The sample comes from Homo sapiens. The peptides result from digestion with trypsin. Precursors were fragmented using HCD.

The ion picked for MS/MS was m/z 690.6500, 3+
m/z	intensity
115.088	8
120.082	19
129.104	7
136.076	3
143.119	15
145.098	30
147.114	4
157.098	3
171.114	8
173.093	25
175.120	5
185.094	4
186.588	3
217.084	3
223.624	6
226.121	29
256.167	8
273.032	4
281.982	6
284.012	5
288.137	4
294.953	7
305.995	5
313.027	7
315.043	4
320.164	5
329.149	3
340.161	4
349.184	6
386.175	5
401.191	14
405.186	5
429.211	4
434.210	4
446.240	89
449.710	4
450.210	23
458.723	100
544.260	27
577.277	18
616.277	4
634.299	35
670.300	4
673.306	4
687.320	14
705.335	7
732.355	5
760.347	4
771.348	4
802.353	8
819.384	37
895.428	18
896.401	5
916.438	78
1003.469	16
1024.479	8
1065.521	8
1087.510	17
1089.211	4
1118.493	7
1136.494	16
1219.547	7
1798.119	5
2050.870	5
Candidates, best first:
  TAFGTSSAQTDSPQGGMPSSR (0.99)
PTMs: none; Calculated mass: 2068.9120 Da; Matched intensity: 70%; Cleavages seen: 12 of 20; Protein match: Zinc finger protein 217 (ZNF217, O75362); Taxon: Homo sapiens; Measured neutral mass: 2068.928 Da; Residues the ladder does not order: T1-A2, G4-Q9, Q14-G15
Fragment annotation: 120.082 = Imm-F | 145.098 = a2+ | 157.098 = int SP-CO | 173.093 = b2+ | 175.120 = y1+ | 185.094 = int SP | 217.084 = int TD | 223.624 = y4++ | 226.121 = int PQ | 320.164 = b3+ | 340.161 = int PQGG | 349.184 = y3+ | 401.191 = y8-H2O++ | 429.211 = y4-NH3+ | 446.240 = y4+ | 450.210 = y9-NH3++ | 458.723 = y9++ | 577.277 = y5+ | 634.299 = y6+ | 673.306 = y7-H2O+ | 802.353 = y8-NH3+ | 819.384 = y8+ | 916.438 = y9+ | 1003.469 = y10+ | 1118.493 = y11+ | 1136.494 = b12-H2O+ | 1219.547 = y12+